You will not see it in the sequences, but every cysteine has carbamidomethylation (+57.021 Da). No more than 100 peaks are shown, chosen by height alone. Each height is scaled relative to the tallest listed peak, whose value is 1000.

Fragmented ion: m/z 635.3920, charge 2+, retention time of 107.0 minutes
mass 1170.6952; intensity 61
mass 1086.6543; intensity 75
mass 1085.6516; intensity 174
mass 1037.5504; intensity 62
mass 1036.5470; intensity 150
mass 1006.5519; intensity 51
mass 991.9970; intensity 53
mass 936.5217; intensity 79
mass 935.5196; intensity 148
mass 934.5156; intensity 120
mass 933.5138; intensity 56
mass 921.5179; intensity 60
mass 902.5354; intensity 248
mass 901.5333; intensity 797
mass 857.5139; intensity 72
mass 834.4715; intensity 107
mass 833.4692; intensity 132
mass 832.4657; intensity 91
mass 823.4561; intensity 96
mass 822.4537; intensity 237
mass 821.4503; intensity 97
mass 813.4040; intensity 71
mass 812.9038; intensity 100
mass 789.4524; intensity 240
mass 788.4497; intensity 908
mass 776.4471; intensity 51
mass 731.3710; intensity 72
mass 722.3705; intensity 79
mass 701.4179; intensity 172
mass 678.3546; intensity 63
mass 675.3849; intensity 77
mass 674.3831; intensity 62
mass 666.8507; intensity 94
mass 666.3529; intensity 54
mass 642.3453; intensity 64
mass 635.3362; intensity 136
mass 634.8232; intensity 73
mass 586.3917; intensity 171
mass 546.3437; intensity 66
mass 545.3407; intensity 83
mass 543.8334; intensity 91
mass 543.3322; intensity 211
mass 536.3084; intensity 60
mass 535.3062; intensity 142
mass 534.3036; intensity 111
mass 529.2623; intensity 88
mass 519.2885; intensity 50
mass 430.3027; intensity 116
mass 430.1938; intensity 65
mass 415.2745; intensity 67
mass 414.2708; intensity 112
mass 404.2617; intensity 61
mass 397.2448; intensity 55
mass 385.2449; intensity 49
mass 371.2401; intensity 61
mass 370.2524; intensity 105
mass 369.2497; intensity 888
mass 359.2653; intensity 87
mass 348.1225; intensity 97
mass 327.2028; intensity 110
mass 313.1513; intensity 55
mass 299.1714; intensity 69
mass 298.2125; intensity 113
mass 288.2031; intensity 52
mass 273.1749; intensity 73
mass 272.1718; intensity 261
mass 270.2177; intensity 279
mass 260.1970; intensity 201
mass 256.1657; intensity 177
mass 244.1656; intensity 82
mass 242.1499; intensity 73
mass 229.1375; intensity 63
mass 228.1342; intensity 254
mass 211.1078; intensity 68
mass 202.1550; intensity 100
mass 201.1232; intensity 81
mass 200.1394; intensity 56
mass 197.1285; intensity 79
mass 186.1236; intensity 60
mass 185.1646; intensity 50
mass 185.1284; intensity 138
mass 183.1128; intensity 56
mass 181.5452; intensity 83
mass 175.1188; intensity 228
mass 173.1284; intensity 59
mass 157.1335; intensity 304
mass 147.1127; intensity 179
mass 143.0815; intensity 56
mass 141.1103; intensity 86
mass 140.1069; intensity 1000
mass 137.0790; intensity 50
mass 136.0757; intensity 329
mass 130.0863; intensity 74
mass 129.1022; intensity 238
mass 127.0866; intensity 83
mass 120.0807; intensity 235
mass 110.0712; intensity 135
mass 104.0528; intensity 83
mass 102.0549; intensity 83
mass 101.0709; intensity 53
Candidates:
1. LAK[+56.0262]LSDGVAVLK	90%
Modified residues: propionylation on K3 | Elemental formula: C58H104N14O17 | Theoretical neutral mass: 1268.7704 Da | Matched intensity: 42% | From protein: 60 kDa heat shock protein, mitochondrial (HSPD1, P10809) | Residues: 394-405 | Protein's organism: Homo sapiens | Order not shown by the fragments: L1-A2, G7-V8
Matched peaks: 788.4497 -> y(8); 369.2497 -> b(3); 901.5333 -> y(9); 157.1335 -> a(2); 228.1342 -> int(GVA); 902.5354 -> y(9) M+1; 789.4524 -> y(8) M+1; 129.1022 -> y(1)-H2O; 543.3322 -> y(10)^2; 260.1970 -> y(2); 147.1127 -> y(1); 1085.6516 -> y(10); 701.4179 -> y(7); 586.3917 -> y(6); 185.1284 -> b(2); 430.3027 -> y(4); 327.2028 -> int(GVAV); 370.2524 -> b(3) M+1; 543.8334 -> y(10)^2 M+1; 359.2653 -> y(3); 1086.6543 -> y(10) M+1; 130.0863 -> y(1)-NH3; 229.1375 -> int(GVA) M+1; 385.2449 -> int(K[+56.0262]LS)

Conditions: The study's record names Escherichia coli and Homo sapiens. Sample details: strain: A549; material: cells; treatment: 4% formaldehyde fixation; dose: 1 mM labeling reagent; time: 30 min labeling; medium: Ham's F-12K with 10% FBS. Digestion enzyme: trypsin. The instrument in this experiment was Orbitrap Eclipse; ions were fragmented by HCD.